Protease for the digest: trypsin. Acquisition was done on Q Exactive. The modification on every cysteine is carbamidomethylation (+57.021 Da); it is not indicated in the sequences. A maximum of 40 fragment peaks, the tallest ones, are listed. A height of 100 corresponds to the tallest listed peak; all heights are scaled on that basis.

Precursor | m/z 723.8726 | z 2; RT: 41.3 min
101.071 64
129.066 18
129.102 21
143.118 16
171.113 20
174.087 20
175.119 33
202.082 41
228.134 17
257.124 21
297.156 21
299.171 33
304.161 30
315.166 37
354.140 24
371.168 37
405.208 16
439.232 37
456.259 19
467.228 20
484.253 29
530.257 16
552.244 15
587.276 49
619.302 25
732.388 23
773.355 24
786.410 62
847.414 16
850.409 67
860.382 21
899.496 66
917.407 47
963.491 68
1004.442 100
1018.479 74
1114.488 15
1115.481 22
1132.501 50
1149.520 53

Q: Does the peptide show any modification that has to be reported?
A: Yes. Mods: oxidation on M10.

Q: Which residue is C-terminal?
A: Lysine, i.e. K.

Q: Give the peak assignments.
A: 101.071 is a2+, 129.066 is b2+, 129.102 is y1-H2O+, 257.124 is b3+, 299.171 is internal GLQ, 354.140 is b4-NH3+, 371.168 is b4+, 405.208 is y4+, 456.259 is a5+, 467.228 is b5-NH3+, 484.253 is b5+, 552.244 is y5+, 786.410 is y8-CH4SO+, 850.409 is y8+, 899.496 is y9-CH4SO+, 963.491 is y9+

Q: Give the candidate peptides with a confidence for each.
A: AGQNIIGLQM[Oxidation]GSNK
Estimated confidence: 0.99
Probable second peptide in the scan: NSLQSGSWGPEER, charge 2, m/z 723.83; its peaks: 175.119 is y1+, 202.082 is b2+, 304.161 is y2+, 315.166 is b3+, 530.257 is b5+, 587.276 is b6+, 773.355 is y6+, 917.407 is b9+, 1004.442 is y9+, 1132.501 is y10+